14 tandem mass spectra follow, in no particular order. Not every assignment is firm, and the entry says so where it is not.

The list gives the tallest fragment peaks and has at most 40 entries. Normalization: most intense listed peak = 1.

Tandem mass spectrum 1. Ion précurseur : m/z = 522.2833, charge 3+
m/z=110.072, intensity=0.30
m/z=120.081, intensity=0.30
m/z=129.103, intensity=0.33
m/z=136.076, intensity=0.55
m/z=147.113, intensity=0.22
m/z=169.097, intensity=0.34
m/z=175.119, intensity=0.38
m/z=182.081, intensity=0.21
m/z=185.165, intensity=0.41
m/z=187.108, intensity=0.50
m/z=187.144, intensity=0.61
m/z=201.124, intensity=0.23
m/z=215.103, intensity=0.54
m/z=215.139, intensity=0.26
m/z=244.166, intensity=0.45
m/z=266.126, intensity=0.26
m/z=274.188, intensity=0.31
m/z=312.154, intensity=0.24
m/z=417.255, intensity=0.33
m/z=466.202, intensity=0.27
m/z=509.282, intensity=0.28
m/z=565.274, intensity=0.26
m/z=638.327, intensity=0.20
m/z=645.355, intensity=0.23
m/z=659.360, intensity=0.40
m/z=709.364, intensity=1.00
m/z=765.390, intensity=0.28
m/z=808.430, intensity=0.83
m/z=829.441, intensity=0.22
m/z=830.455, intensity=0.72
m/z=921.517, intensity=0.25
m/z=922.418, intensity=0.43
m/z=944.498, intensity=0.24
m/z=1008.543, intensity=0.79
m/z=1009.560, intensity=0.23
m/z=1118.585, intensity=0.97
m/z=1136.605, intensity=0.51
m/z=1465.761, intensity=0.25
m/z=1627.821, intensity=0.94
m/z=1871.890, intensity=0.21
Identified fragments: 147.113 = y1; 244.166 = y2; 509.282 = y4; 638.327 = y5; 709.364 = y6; 808.430 = y7; 921.517 = y8; 1008.543 = y9; 1136.605 = y10; 1465.761 = y13; 215.103 = b2; 129.103 = y1-18; 1118.585 = y10-18; 187.108 = a2; 187.144 = internal TL-28; 201.124 = internal SL; 215.139 = internal TL; 266.126 = internal HQ; 466.202 = internal AEHQ; 110.072 = immonium H
Matches:
#1 VDTLQSLVAEHQPK, 99%
Molecular formula: C68H113N19O23 | Theoretical neutral mass: 1563.8257 Da | Mass error: +1.5 ppm | Explained intensity: 56% | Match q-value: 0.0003

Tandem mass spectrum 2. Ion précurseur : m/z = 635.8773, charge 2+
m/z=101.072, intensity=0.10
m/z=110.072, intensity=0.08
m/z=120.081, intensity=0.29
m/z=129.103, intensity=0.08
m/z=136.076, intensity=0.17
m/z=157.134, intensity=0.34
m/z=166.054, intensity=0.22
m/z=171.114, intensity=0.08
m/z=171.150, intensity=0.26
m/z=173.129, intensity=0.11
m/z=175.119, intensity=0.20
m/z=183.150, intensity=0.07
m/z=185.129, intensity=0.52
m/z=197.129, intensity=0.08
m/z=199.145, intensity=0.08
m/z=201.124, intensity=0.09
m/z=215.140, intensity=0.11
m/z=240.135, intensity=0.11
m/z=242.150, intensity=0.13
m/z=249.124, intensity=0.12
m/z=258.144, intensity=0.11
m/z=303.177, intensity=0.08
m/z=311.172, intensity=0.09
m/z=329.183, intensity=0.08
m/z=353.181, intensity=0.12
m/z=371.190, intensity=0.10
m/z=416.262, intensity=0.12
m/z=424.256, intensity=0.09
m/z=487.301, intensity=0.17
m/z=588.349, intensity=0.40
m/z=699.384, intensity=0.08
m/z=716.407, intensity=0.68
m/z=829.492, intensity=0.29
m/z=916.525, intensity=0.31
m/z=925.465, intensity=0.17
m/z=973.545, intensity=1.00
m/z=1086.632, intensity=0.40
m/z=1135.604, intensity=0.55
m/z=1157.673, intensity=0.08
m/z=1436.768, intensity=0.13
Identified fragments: 175.119 = y1; 303.177 = y2; 416.262 = y3; 487.301 = y4; 588.349 = y5; 716.407 = y6; 829.492 = y7; 916.525 = y8; 973.545 = y9; 1086.632 = y10; 1157.673 = y11; 185.129 = b2; 699.384 = y6-17; 424.256 = b5-18; 157.134 = a2; 171.114 = internal LG; 173.129 = internal SI-28; 201.124 = internal SI; 240.135 = internal LGS-18; 242.150 = internal IQ; 258.144 = internal LGS; 311.172 = internal SIQ-18; 329.183 = internal SIQ; 101.072 = immonium Q
Matches:
#1 LALGSIQTALQR, 99%
Molecular formula: C55H99N17O17 | Theoretical neutral mass: 1269.7405 Da | Mass error: -0.3 ppm | Explained intensity: 68% | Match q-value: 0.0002

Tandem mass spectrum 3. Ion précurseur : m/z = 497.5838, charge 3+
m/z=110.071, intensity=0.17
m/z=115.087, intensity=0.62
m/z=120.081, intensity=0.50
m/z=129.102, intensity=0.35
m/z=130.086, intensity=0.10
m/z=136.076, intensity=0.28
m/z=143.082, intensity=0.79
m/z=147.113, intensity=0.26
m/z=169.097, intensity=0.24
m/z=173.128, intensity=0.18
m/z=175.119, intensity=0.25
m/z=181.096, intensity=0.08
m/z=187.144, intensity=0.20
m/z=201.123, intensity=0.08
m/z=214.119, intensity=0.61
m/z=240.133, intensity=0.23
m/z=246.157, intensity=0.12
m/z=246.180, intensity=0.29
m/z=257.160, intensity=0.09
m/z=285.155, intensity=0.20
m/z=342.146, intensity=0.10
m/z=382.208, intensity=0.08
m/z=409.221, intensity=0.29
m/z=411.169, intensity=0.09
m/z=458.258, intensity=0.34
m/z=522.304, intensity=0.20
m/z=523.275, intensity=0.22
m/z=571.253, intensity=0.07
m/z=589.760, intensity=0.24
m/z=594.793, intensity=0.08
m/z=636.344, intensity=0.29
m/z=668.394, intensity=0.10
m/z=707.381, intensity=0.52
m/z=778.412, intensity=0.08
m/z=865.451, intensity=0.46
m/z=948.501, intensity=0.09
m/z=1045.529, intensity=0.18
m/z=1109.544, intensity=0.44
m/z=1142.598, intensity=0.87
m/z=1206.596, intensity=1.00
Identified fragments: 175.119 = y1; 246.157 = y2; 409.221 = y3; 522.304 = y4; 636.344 = y5; 707.381 = y6; 778.412 = y7; 865.451 = y8; 1109.544 = y10; 1206.596 = y11; 143.082 = b2; 214.119 = b3; 285.155 = b4; 382.208 = b5; 1142.598 = y11-64; 594.793 = y11-18^2; 115.087 = a2; 257.160 = a4; 169.097 = internal AP; 240.133 = internal AAP; 342.146 = internal PPM[Oxidation]; 571.253 = internal PPM[Oxidation]SAA; 136.076 = immonium Y
Matches:
#1 AAAAPPM[Oxidation]SAANLYAR, 99%
Molecular formula: C64H103N19O20S | Theoretical neutral mass: 1489.7347 Da | Mass error: -3.5 ppm | Explained intensity: 70% | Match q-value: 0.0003

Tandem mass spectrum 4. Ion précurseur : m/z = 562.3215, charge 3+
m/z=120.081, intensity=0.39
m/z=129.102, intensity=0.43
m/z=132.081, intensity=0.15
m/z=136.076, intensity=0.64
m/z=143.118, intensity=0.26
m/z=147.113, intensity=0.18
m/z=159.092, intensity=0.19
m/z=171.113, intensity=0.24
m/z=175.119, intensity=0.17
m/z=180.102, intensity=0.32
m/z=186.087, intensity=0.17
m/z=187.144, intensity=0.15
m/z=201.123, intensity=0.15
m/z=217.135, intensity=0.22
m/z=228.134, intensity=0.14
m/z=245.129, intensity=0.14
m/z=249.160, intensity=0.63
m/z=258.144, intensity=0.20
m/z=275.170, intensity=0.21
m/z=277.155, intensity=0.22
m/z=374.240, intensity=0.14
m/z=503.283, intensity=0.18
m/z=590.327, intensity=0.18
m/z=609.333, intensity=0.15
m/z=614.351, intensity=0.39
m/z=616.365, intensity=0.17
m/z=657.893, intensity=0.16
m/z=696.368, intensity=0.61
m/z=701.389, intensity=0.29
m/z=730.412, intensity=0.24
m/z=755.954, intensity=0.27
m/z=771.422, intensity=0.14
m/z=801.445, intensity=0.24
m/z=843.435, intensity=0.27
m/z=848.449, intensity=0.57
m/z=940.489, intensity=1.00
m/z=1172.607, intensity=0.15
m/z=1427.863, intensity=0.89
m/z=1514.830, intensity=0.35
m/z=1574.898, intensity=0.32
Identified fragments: 147.113 = y1; 275.170 = y2; 374.240 = y3; 503.283 = y4; 616.365 = y5; 730.412 = y6; 801.445 = y7; 1172.607 = y10; 1514.830 = y13; 171.113 = b2; 771.422 = b7; 129.102 = y1-18; 258.144 = y2-17; 143.118 = a2
Matches:
#1 VATLKEELANLEVQK, 99%
Molecular formula: C74H129N19O25 | Theoretical neutral mass: 1683.9407 Da | Mass error: +1.2 ppm | Explained intensity: 26% | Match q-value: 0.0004

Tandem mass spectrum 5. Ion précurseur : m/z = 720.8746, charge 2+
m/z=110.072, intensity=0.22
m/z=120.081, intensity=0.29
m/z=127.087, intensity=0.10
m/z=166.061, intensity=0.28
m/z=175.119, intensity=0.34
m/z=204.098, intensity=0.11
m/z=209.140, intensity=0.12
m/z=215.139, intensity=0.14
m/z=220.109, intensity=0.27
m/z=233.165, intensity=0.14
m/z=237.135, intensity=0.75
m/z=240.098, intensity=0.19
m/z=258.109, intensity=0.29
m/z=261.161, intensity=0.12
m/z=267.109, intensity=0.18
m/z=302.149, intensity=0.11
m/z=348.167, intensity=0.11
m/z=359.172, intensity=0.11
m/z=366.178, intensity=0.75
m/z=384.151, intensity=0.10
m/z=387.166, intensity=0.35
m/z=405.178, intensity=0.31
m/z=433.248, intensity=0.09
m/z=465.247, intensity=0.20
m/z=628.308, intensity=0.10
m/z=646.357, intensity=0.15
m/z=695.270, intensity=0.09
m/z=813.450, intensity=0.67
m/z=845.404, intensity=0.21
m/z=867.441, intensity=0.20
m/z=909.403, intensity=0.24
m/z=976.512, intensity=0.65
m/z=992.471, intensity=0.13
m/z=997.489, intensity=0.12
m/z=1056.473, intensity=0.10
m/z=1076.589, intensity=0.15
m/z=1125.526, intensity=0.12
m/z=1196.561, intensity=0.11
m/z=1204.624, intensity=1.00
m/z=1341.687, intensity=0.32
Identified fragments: 175.119 = y1; 813.450 = y7; 976.512 = y8; 1204.624 = y10; 1341.687 = y11; 237.135 = b2; 366.178 = b3; 465.247 = b4; 628.308 = b5; 348.167 = b3-18; 209.140 = a2; 267.109 = internal HE; 110.072 = immonium H
Matches:
#1 VHEVYPLEEVAR, 99%
Molecular formula: C65H101N17O20 | Theoretical neutral mass: 1439.7409 Da | Mass error: -4.3 ppm | Explained intensity: 54% | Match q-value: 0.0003

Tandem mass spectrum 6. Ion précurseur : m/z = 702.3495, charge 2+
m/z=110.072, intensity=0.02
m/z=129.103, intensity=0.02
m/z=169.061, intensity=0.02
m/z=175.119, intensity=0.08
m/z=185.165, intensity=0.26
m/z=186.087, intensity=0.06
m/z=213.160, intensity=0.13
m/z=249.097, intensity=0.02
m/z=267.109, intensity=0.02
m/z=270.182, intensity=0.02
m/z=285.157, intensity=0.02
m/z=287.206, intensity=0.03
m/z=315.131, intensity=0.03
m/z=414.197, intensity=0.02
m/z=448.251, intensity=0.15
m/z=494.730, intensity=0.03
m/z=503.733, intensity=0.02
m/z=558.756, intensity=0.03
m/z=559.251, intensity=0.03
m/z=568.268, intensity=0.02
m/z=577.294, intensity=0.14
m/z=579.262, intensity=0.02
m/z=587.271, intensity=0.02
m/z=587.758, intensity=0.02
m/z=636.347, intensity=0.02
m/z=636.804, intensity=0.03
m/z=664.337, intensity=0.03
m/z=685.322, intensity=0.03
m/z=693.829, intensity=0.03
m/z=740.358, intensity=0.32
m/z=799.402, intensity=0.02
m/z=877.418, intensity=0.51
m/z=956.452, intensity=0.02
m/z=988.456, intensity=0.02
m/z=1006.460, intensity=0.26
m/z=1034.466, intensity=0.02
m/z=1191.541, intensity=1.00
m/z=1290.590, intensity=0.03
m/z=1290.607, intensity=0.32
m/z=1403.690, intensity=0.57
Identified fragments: 175.119 = y1; 448.251 = y4; 577.294 = y5; 740.358 = y6; 877.418 = y7; 1006.460 = y8; 503.733 = y8^2; 1191.541 = y10; 1290.607 = y11; 213.160 = b2; 270.182 = b3; 664.337 = b6; 956.452 = b8; 988.456 = y8-18; 494.730 = y8-18^2; 558.756 = y9-18^2; 559.251 = y9-17^2; 587.271 = y10-18^2; 587.758 = y10-17^2; 636.804 = y11-18^2; 185.165 = a2; 636.347 = a6; 1403.690 = p; 186.087 = internal GQ; 249.097 = internal EH-18; 267.109 = internal EH; 285.157 = internal VGQ; 315.131 = internal GQE; 414.197 = internal VGQE; 110.072 = immonium H
Matches:
#1 IVGQEHYETATR, 99%
Molecular formula: C60H94N18O21 | Theoretical neutral mass: 1402.6841 Da | Mass error: +0.3 ppm | Explained intensity: 95% | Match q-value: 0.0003

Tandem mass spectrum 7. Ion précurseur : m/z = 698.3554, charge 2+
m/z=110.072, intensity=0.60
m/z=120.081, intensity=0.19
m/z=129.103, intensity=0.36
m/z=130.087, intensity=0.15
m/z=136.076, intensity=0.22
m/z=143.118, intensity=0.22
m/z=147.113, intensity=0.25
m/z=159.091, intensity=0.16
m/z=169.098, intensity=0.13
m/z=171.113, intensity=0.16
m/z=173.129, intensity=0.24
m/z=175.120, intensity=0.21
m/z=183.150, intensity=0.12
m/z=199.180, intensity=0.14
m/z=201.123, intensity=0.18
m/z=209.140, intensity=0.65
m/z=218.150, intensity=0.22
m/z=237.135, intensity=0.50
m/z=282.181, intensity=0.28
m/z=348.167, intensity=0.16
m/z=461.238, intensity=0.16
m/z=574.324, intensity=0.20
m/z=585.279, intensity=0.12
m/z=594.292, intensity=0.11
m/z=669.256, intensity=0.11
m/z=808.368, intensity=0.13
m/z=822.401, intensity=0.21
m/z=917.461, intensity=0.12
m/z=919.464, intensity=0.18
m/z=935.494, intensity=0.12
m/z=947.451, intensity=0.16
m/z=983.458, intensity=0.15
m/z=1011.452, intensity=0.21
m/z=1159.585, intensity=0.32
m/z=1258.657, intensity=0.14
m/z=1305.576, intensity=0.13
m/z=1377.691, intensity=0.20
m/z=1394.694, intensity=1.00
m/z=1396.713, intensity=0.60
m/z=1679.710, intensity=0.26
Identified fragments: 147.113 = y1; 218.150 = y2; 461.238 = y5; 574.324 = y6; 917.461 = y9; 1159.585 = y11; 1258.657 = y12; 237.135 = b2; 594.292 = b5; 822.401 = b7; 935.494 = b8; 129.103 = y1-18; 130.087 = y1-17; 201.123 = y2-17; 348.167 = b3-18; 209.140 = a2; 143.118 = internal IG-28; 171.113 = internal IG; 110.072 = immonium H
Matches:
#1 HVELDIDIGADAK, 90%
Molecular formula: C60H98N16O22 | Theoretical neutral mass: 1394.7042 Da | Mass error: -5.7 ppm | Explained intensity: 49% | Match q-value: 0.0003

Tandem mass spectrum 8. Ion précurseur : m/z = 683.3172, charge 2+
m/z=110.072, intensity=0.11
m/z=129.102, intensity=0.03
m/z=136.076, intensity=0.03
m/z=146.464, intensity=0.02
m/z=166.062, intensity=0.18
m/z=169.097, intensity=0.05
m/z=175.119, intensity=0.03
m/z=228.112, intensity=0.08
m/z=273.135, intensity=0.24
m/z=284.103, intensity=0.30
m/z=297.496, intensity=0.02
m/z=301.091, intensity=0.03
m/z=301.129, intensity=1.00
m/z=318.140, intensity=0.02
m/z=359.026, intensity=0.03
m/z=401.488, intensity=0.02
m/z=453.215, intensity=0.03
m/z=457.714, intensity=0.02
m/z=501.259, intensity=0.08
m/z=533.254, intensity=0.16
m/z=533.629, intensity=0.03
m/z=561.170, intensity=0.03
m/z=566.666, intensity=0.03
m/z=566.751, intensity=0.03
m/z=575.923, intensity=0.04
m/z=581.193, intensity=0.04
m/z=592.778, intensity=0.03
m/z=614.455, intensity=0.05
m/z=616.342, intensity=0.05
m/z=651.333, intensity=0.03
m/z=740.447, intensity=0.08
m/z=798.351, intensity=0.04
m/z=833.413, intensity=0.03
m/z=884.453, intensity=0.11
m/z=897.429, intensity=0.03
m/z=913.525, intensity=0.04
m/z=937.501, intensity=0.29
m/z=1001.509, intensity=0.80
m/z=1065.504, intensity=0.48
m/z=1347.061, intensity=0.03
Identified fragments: 175.119 = y1; 1065.504 = y8; 533.254 = y8^2; 301.129 = b2; 592.778 = y9-18^2; 273.135 = a2; 110.072 = immonium H; 136.076 = immonium Y
Matches:
#1 YHEDQLQYNR, 60%

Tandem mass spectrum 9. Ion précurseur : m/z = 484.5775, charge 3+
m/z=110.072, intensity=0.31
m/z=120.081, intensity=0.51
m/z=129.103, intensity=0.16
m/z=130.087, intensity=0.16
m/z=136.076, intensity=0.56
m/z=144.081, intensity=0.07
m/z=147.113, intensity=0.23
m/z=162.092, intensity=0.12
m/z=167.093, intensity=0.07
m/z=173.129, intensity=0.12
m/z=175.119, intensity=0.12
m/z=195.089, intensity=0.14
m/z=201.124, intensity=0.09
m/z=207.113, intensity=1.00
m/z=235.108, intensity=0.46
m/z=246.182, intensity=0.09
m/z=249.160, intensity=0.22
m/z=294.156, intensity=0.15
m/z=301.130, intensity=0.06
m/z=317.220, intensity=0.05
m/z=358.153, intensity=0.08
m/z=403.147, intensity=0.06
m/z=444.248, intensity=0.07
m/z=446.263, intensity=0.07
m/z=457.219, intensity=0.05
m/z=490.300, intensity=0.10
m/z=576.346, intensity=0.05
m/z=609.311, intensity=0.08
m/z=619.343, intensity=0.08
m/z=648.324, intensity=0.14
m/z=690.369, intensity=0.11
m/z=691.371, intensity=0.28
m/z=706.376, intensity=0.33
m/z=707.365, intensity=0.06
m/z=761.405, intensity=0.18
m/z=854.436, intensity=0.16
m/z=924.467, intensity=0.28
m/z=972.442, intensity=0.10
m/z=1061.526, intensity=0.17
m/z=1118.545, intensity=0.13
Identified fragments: 147.113 = y1; 246.182 = y2; 317.220 = y3; 446.263 = y4; 648.324 = y6; 761.405 = y7; 924.467 = y8; 1061.526 = y9; 1118.545 = y10; 609.311 = y11^2; 235.108 = b2; 129.103 = y1-18; 130.087 = y1-17; 207.113 = a2; 167.093 = internal GH-28; 173.129 = internal IS-28; 195.089 = internal GH; 201.124 = internal IS; 294.156 = internal VGH; 301.130 = internal HY; 358.153 = internal GHY; 403.147 = internal SDEA; 457.219 = internal VGHY; 110.072 = immonium H; 120.081 = immonium F; 136.076 = immonium Y
Matches:
#1 SFVGHYISDEAVK, 99%
Molecular formula: C66H98N16O21 | Theoretical neutral mass: 1450.7092 Da | Mass error: +1.0 ppm | Explained intensity: 74% | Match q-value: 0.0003

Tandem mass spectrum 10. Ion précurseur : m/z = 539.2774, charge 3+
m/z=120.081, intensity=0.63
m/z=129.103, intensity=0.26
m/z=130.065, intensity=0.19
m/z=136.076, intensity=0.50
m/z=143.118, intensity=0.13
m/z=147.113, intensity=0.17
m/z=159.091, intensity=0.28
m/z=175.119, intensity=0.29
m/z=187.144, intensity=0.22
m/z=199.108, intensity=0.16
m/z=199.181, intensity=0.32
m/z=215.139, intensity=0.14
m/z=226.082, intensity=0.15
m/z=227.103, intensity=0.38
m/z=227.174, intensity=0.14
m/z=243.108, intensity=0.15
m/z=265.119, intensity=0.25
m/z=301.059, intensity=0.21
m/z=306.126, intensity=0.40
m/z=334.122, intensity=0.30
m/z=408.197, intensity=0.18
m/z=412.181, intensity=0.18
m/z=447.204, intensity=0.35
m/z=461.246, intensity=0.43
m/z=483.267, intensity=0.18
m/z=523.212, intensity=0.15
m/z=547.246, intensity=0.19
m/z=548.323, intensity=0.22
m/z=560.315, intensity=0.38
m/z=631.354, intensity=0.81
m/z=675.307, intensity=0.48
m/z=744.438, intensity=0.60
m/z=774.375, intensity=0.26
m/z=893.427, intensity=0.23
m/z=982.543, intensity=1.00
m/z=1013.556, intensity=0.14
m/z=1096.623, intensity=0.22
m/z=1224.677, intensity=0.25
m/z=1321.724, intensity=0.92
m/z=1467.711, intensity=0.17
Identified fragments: 175.119 = y1; 547.246 = y4; 675.307 = y5; 774.375 = y6; 227.174 = b2; 265.119 = y4-18^2; 199.181 = a2
Matches:
#1 LIDTLGTQVQENER, 90%
Molecular formula: C67H114N20O26 | Theoretical neutral mass: 1614.8213 Da | Mass error: -6.8 ppm | Explained intensity: 15% | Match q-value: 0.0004

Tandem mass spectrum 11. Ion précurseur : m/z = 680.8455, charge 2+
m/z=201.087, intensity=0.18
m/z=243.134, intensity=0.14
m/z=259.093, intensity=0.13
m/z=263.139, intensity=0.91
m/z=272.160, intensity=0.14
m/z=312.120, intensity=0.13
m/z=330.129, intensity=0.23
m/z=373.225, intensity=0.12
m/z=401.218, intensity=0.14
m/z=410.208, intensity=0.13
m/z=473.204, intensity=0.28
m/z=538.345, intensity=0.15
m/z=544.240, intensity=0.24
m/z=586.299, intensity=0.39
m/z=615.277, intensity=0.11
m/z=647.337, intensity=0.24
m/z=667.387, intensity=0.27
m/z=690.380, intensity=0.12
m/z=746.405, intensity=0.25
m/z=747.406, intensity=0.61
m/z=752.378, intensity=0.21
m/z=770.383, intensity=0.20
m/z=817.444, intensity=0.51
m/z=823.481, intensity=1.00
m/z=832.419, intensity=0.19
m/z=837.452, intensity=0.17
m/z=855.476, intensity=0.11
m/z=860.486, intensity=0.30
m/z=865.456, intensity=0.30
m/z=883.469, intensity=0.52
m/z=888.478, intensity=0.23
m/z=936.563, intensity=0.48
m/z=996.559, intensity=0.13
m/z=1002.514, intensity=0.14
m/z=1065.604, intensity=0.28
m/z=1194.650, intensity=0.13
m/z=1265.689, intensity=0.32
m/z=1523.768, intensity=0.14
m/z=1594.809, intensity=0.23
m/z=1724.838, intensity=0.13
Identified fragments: 647.337 = y6; 746.405 = y7; 817.444 = y8; 888.478 = y9; 473.204 = b4; 544.240 = b5; 615.277 = b6
Matches:
#1 [Gln->pyro-Glu]-QDVFAAVNEGISK, 90%
Molecular formula: C60H93N15O21 | Theoretical neutral mass: 1359.6670 Da | Mass error: +6.9 ppm | Explained intensity: 18% | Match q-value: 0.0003

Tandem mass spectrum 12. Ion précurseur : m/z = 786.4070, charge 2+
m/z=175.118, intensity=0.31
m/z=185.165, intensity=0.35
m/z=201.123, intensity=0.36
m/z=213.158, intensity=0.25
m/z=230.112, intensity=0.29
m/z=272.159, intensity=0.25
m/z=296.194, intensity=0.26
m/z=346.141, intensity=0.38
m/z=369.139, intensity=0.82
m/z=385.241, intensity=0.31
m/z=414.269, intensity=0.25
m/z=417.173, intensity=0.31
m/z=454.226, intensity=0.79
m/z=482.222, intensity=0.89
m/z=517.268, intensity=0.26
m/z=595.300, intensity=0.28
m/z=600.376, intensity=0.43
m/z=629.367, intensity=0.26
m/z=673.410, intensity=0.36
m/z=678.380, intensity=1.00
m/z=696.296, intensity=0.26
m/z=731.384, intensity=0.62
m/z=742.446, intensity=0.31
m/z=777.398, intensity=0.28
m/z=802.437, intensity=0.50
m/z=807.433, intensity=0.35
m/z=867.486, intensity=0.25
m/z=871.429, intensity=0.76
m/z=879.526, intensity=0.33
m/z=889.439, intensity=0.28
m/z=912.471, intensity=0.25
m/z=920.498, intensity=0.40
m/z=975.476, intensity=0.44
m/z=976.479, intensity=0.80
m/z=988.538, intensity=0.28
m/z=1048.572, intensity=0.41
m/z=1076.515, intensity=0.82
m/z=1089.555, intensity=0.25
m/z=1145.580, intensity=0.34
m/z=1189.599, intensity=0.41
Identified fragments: 175.118 = y1; 629.367 = y5; 742.446 = y6; 879.526 = y7; 346.141 = b3; 417.173 = b4; 777.398 = p-18^2
Matches:
#1 [Gln->pyro-Glu]-QYAAFEHIQNVLR, 90%
Molecular formula: C72H106N20O20 | Theoretical neutral mass: 1570.7892 Da | Mass error: +6.5 ppm | Explained intensity: 13% | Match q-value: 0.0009

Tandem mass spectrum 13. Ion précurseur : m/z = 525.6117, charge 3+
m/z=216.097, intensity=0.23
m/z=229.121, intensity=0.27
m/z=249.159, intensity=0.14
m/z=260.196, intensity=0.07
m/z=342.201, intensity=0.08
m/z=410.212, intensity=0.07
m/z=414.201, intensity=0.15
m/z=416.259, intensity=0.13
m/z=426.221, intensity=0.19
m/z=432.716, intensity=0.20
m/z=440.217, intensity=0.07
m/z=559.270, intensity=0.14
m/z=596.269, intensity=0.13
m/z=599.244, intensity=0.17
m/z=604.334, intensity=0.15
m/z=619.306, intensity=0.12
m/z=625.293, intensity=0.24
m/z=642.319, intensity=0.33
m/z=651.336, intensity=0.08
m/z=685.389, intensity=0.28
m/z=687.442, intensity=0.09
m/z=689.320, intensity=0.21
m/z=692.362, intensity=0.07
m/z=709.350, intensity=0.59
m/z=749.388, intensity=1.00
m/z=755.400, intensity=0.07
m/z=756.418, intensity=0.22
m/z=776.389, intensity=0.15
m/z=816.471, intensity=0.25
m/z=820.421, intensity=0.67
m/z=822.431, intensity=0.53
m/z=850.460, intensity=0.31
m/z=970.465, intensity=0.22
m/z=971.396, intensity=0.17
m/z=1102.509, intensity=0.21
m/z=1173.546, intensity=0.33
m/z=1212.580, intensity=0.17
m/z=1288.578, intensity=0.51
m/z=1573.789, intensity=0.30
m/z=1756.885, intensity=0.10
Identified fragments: 260.196 = y2; 692.362 = y6; 749.388 = y7; 820.421 = y8; 216.097 = b2; 642.319 = b7; 755.400 = b8; 685.389 = y7-64; 756.418 = y8-64; 440.217 = b5-17; 625.293 = b7-17; 342.201 = internal VEL
Matches:
#1 TNLGAANIAGM[Oxidation]GVELK, 90%
Molecular formula: C66H115N19O23S | Theoretical neutral mass: 1573.8134 Da | Mass error: -0.1 ppm | Explained intensity: 36% | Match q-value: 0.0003

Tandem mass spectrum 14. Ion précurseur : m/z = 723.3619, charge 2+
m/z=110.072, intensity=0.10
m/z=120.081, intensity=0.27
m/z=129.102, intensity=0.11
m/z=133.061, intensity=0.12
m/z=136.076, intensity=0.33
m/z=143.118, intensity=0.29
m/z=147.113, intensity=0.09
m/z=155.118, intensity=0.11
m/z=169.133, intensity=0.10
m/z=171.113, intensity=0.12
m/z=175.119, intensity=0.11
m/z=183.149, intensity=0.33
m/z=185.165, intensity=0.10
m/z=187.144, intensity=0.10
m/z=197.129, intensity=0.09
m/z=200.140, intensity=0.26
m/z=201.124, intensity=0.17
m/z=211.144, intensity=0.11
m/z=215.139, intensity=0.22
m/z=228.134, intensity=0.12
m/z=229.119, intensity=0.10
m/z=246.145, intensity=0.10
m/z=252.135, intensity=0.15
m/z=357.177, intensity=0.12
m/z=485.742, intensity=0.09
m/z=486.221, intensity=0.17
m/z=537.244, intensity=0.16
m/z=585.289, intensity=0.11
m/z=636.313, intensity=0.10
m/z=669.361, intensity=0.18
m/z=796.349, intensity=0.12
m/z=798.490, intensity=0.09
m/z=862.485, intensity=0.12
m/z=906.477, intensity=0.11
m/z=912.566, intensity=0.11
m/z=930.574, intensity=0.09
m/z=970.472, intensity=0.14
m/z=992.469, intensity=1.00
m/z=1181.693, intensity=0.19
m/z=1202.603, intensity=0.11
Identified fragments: 147.113 = y1; 970.472 = y8; 485.742 = y8^2; 228.134 = b2; 129.102 = y1-18; 906.477 = y8-64; 200.140 = a2; 120.081 = immonium F; 136.076 = immonium Y
Matches:
#1 NLFTPM[Oxidation]YLM[Oxidation]VGK, 90%
Molecular formula: C66H104N14O18S2 | Theoretical neutral mass: 1444.7094 Da | Mass error: -0.1 ppm | Explained intensity: 23% | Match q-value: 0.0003

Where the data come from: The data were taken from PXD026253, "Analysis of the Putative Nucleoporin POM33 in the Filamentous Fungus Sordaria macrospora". Sampled organism(s): Sordaria macrospora. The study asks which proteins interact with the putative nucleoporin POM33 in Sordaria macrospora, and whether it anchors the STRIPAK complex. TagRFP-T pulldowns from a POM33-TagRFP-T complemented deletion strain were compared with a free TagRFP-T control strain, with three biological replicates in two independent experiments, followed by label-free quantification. The digestion used trypsin. Instrument = Q Exactive HF. Note that fragments of known charge are reported as if singly charged.